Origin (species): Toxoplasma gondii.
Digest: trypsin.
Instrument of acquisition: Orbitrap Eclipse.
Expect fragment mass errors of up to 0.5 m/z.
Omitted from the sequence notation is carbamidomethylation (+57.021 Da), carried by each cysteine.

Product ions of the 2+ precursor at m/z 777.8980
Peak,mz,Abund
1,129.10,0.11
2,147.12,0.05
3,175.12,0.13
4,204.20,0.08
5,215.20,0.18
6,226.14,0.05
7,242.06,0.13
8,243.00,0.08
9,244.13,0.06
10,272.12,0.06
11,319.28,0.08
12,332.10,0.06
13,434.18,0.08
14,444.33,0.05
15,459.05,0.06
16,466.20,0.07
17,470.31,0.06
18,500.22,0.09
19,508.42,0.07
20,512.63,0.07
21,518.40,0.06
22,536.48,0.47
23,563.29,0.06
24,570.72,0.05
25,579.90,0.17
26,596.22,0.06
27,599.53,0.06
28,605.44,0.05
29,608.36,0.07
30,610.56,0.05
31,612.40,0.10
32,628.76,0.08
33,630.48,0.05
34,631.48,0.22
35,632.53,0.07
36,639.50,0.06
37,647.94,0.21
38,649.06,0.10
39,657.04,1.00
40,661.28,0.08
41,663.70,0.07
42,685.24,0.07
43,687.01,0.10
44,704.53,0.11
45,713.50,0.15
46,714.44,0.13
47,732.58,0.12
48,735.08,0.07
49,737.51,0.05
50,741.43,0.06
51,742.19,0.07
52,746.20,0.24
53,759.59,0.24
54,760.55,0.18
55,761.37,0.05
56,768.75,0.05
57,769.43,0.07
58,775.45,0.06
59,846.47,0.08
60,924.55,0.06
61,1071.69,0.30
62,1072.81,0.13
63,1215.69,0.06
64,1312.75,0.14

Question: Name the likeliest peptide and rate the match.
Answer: ELPGSPGAAAGAESGKR
Assignment confidence: 99%

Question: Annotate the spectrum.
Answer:
y1	175.12
y7	704.53
y8	775.45
y9	846.47
y12	1071.69
y12++	536.48
y13++	579.90
y14	1215.69
y14++	608.36
y15	1312.75
y15++	657.04
y16++	713.50
y6-NH3	630.48
y15-H2O++	647.94
b5-H2O	466.20
b6-H2O	563.29
a2	215.20
a7	610.56
y12 isotope	1072.81

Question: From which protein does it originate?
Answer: Transmembrane protein (TGME49_294050, A0A125YPH7), residues 301 to 317.